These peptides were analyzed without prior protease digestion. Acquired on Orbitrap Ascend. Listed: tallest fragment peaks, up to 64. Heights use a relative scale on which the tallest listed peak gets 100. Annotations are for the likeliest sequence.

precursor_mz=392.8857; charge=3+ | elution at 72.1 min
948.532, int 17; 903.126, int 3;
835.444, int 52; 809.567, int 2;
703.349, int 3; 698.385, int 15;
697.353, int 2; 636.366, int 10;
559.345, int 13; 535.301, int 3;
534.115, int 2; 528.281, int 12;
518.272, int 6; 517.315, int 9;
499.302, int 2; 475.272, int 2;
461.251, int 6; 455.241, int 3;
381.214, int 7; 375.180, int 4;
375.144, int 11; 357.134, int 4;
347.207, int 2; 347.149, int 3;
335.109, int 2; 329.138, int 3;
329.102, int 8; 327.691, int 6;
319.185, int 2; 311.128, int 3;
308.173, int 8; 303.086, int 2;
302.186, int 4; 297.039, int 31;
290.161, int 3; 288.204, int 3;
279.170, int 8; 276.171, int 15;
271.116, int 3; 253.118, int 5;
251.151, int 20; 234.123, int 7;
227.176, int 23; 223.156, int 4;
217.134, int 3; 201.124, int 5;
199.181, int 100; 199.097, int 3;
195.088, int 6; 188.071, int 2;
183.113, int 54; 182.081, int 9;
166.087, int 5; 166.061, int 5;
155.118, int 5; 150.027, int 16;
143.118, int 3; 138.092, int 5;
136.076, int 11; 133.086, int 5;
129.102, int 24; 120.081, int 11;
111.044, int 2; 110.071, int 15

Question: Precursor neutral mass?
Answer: It is 1175.635 Da, since (m/z − 1.00728) × 3 gives that value.

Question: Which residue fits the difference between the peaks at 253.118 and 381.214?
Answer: The peaks are 128.096 apart, matching lysine (K) with residue mass 128.095.

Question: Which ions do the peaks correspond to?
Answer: 182.081 y1; 253.118 y2; 381.214 y3; 528.281 y4; 698.385 y6; 835.444 y7; 948.532 y8; 461.251 b4-H2O; 518.272 b5-H2O; 201.124 a2; 308.173 int IHG; 347.207 int FKA; 455.241 int HGIF; 110.071 immonium H; 120.081 immonium F; 136.076 immonium Y

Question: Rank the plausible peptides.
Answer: EVIHGIFKAY
Est. probability: 0.99
Also possible: none close

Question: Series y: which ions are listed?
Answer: y1, y2, y3, y4, y6, y7 and y8.

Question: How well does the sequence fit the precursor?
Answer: Error +1.2 ppm vs. calculated m/z 392.8852.

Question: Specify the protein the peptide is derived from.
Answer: Transportin-3 (TNPO3, Q9Y5L0), residues 359 to 368.

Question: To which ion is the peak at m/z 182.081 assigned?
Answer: m/z 182.081 is labelled y1, which refers to the last residue (Y), charge 1+.